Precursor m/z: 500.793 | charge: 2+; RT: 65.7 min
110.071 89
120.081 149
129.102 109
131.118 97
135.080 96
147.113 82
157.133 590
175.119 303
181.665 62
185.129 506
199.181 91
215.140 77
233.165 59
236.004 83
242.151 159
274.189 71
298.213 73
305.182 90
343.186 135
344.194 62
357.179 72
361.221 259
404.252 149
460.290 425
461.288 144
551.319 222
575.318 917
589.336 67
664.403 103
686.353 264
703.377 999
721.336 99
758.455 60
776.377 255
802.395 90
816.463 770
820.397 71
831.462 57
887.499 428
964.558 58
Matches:
  LALQDVSVR, 0.99
PTMs: none | Calculated mass: 999.5713 Da | Explained intensity: 71% | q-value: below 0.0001 | Species: Mycobacterium tuberculosis
Ion assignments: a2 = 157.13, y1 = 175.12, b2 = 185.13, int LQ = 242.15, y2 = 274.19, b3 = 298.21, y6-H2O^2 = 343.19, y3-NH3 = 344.19, int LQD = 357.18, y3 = 361.22, y4 = 460.29, y5 = 575.32, y6-NH3 = 686.35, y6 = 703.38, y7 = 816.46, y8 = 887.50

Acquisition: Species sampled: Mycobacterium tuberculosis H37Rv. The peptides result from digestion with trypsin. The instrument in this experiment was Orbitrap Eclipse.